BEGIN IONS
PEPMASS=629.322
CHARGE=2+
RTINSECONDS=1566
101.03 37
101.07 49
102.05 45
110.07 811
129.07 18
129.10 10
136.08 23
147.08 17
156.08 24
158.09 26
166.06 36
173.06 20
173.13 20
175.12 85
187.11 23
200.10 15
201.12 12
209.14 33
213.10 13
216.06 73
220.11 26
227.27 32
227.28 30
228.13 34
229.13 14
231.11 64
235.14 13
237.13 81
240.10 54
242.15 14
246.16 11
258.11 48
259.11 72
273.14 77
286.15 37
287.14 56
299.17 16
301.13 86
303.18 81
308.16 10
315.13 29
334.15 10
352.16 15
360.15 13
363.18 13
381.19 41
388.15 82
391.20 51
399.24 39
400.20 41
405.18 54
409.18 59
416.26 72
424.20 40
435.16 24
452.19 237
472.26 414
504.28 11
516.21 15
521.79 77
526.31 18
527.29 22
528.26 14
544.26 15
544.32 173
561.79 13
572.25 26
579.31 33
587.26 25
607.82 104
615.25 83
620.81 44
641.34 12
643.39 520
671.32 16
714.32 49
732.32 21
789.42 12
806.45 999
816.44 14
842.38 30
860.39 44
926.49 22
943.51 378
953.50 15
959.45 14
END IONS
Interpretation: (carb)-GDVHYVQIGAR (0.85); anything else (0.15)
Molecular formula: C54H84N18O17 | Monoisotopic mass: 1256.6262 Da | Intensity explained: 81% | Backbone bonds with an ion: 10 of 10 | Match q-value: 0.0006 | Observed mass: 1256.629 Da | Residues whose order the peaks leave open: none
Ion assignments: b1 101.03; imm Q 101.07; imm H 110.07; internal-GA 129.07; imm Y 136.08; y1-NH3 158.09; y1 175.12; internal-VH-CO 209.14; b2 216.06; internal-VQ 228.13; y2-NH3 229.13; internal-VH 237.13; internal-QI 242.15; y2 246.16; internal-HY-CO 273.14; y3-NH3 286.15; a3 287.14; internal-QIG 299.17; internal-HY 301.13; y3 303.18; b3 315.13; internal-DVH 352.16; internal-YVQ 391.20; y4-NH3 399.24; internal-VHY 400.20; y4 416.26; a4 424.20; b4 452.19; y8²⁺ 472.26; internal-YVQI 504.28; y9²⁺ 521.79; y5-NH3 527.29; internal-HYVQ 528.26; y5 544.32; y10²⁺ 579.31; a5 587.26; b5 615.25; p-NH3²⁺ 620.81; y6 643.39; b6 714.32; y7-NH3 789.42; y7 806.45; b7 842.38; y8-NH3 926.49; y8 943.51

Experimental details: The enzyme used for digestion was trypsin. Fragmentation technique: HCD.